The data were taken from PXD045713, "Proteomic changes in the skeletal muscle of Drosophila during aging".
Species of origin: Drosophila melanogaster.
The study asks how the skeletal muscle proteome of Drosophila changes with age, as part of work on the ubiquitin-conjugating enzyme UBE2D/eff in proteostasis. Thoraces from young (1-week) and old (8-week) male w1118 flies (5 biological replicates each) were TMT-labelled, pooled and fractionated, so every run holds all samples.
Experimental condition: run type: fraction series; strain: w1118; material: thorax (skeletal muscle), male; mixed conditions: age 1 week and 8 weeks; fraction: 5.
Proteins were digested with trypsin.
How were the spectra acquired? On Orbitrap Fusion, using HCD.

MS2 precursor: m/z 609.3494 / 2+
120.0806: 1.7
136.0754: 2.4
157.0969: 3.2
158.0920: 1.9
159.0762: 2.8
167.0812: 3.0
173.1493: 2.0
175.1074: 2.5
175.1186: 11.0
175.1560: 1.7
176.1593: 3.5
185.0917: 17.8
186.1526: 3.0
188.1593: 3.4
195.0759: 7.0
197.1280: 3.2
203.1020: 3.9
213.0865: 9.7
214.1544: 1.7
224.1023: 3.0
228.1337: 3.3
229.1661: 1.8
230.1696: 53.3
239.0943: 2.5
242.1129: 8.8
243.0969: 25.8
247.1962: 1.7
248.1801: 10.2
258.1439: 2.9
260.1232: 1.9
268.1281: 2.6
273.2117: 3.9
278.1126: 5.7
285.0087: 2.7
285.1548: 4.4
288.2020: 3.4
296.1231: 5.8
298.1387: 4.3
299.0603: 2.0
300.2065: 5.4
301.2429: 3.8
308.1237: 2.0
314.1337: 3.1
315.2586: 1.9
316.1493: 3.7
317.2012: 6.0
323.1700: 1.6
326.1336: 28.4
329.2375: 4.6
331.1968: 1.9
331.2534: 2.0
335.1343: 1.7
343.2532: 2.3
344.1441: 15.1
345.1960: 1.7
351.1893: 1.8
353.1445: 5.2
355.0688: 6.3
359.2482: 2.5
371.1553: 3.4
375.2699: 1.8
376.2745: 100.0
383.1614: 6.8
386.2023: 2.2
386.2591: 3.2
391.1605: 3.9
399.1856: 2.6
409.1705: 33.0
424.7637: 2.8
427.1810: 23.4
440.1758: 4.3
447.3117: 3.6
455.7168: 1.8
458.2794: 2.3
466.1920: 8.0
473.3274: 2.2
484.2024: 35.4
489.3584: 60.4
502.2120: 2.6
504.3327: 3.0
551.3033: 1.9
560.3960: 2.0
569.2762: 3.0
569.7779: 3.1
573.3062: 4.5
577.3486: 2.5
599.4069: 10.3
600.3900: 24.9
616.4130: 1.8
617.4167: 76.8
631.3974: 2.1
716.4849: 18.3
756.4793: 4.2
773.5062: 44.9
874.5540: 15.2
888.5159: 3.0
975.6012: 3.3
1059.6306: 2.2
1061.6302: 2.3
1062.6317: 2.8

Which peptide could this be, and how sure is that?
[Acetyl]-AETTGVQIK[TMT6plex] - confident, 99%

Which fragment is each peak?
376.2745 (y1), 489.3584 (y2), 617.4167 (y3), 716.4849 (y4), 773.5062 (y5), 874.5540 (y6), 975.6012 (y7), 243.0969 (b2), 344.1441 (b3), 502.2120 (b5), 359.2482 (y1-NH3), 599.4069 (y3-H2O), 600.3900 (y3-NH3), 756.4793 (y5-NH3), 326.1336 (b3-H2O), 427.1810 (b4-H2O), 484.2024 (b5-H2O), 316.1493 (a3), 157.0969 (int. GV), 159.0762 (int. TG), 175.1074 (int. TT-CO), 185.0917 (int. TT-H2O), 203.1020 (int. TT), 228.1337 (int. VQ), 242.1129 (int. TTG-H2O), 258.1439 (int. TGV), 260.1232 (int. TTG), 285.1548 (int. GVQ), 386.2023 (int. TGVQ), 230.1696 (cleaved tag)

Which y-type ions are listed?
y1, y2, y3, y4, y5, y6 and y7.